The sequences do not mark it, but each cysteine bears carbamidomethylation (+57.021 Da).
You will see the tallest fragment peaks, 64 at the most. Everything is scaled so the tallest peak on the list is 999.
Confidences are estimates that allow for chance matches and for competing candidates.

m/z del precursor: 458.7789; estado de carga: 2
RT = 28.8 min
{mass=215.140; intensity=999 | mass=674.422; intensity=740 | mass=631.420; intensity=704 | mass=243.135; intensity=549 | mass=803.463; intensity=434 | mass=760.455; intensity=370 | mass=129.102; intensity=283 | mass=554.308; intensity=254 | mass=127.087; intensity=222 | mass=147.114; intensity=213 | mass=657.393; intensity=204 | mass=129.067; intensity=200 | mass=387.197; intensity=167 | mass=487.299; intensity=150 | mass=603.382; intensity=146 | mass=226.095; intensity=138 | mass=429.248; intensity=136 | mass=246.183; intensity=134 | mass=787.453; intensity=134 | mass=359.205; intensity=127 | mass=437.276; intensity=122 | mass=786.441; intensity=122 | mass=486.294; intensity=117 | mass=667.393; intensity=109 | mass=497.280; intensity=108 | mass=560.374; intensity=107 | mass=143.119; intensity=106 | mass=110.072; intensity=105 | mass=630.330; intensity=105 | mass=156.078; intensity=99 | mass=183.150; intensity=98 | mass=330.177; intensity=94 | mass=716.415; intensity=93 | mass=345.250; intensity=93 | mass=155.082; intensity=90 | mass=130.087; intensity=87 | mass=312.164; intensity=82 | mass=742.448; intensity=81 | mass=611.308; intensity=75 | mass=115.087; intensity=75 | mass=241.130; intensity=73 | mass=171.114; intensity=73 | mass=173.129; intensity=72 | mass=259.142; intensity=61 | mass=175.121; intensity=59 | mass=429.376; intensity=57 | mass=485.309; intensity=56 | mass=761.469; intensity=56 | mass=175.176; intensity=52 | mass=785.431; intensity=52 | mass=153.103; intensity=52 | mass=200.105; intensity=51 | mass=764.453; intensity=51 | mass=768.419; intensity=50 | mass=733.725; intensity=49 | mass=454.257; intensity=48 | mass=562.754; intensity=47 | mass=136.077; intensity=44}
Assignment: LEASK[Carbamyl]VVK, high, 90%
Theoretical neutral mass: 915.5389 Da; Precursor mass error: +4.7 ppm; Share of listed intensity explained: 47%; Bond coverage: 6 of 7; From protein: Titin (TTN, A0ABM5EUM0); Position in protein: 6623-6630; Species: Pogona vitticeps; Order not shown by the fragments: S4-K5
Peak annotations: y1-H2O at 129.102, y1-NH3 at 130.087, y1 at 147.114, a2 at 215.140, internal SK[Carbamyl]-H2O at 241.130, b2 at 243.135, y2 at 246.183, internal SK[Carbamyl] at 259.142, internal ASK[Carbamyl] at 330.177, y3 at 345.250, internal ASK[Carbamyl]V at 429.248, y5 at 603.382, y6-NH3 at 657.393, y6 at 674.422, y7-NH3 at 786.441, y7 at 803.463

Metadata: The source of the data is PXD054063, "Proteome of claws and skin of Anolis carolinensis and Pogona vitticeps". The study covers Anolis carolinensis and Pogona vitticeps. Recorded for this sample: material: back skin. The digest was prepared with trypsin. Fragmentation: HCD; instrument: Orbitrap Exploris 480.